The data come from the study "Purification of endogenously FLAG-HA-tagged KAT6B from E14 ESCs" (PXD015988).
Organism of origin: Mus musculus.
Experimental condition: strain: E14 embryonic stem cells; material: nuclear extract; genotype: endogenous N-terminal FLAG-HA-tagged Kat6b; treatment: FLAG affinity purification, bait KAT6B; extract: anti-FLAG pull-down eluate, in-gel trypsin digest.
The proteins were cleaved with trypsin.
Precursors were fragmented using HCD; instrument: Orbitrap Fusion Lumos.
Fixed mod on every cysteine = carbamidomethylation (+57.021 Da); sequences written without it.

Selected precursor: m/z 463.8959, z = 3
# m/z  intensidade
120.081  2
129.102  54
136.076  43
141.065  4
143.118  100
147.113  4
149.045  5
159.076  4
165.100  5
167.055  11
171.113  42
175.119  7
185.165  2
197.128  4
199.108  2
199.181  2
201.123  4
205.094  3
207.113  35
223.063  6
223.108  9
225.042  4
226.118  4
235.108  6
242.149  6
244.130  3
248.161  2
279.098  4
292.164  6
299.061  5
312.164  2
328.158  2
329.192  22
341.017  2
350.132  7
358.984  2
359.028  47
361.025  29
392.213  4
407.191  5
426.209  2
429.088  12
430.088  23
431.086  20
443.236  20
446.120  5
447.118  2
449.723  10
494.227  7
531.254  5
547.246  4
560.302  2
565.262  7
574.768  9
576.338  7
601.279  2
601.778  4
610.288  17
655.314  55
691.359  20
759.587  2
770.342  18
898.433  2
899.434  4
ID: GLASYKDPDNPGR
Est. probability: 99%
Mods: none
Calculated mass: 1388.6684 Da
Error: -1.8 ppm
Matched intensity: 52%
Bond coverage: 8 of 12
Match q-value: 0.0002
Species: Mus musculus
Precursor neutral mass: 1388.666 Da
Fragment ions: 143.118 -> a2; 655.314 -> y6; 136.076 -> imm(Y); 171.113 -> b2; 329.192 -> y3; 443.236 -> y4; 770.342 -> y7; 610.288 -> y11^2; 449.723 -> y8^2; 574.768 -> y10^2; 494.227 -> int SYKD; 175.119 -> y1; 292.164 -> int YK; 242.149 -> b3; 165.100 -> y3^2; 407.191 -> y11^3; 141.065 -> int AS-H2O; 601.778 -> y11-NH3^2; 159.076 -> int AS; 244.130 -> int KD; 328.158 -> y6^2; 426.209 -> y4-NH3; 312.164 -> y3-NH3; 898.433 -> y8; 601.279 -> y11-H2O^2